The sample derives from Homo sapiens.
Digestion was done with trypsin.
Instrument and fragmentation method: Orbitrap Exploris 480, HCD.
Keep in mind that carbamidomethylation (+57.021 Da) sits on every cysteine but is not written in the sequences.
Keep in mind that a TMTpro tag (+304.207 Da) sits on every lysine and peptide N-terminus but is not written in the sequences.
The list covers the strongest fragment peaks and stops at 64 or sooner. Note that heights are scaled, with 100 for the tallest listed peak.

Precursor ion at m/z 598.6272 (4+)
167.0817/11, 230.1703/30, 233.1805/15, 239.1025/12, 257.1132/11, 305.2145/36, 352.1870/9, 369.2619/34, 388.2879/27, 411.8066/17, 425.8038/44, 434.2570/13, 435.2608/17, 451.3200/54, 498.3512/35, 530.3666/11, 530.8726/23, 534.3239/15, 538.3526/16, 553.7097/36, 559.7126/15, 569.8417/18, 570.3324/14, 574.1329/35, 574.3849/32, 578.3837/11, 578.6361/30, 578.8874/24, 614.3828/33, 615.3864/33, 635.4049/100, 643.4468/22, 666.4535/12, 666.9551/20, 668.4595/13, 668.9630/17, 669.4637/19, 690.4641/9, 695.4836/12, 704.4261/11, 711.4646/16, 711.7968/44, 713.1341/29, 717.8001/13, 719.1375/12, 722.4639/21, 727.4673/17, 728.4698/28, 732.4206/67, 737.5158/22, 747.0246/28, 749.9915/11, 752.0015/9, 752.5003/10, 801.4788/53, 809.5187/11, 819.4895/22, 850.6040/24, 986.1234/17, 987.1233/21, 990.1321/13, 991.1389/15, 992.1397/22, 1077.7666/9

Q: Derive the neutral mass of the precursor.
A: Take the m/z, subtract 1.00728, multiply what remains by 4, and you get 2390.480 Da.

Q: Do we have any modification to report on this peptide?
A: Yes, as follows: phosphorylation on S7.

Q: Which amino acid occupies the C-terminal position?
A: K = lysine.

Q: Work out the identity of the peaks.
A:
451.3200: y1 +K
538.3526: y2 +S
635.4049: y3 +P
737.5158: b1 +K
369.2619: b1++
850.6040: b2 +I
425.8038: b2++
530.8726: b4++ +PL
747.0246: b5++ +K
498.3512: b5+++
704.4261: y4-H3PO4
801.4788: y5-H3PO4
722.4639: y8-H3PO4++
574.1329: precursor-H3PO4++++
643.4468: int(PLK)
305.2145: cleaved tag
574.3849: precursor-H3PO4++++ 13C

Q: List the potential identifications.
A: KIPLKPS[+79.9663]PSK
Conf.: very strong

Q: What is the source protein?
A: Phosphatidylinositol 4-phosphate 5-kinase type-1 alpha (PIP5K1A, Q99755), residues 452 to 461 (shared; other genes: 1).

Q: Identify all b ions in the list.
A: b1, b2, b4 and b5.

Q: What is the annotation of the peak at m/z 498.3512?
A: m/z 498.3512 is identified as b5+++, representing the first 5 residues (KIPLK), charge 3+.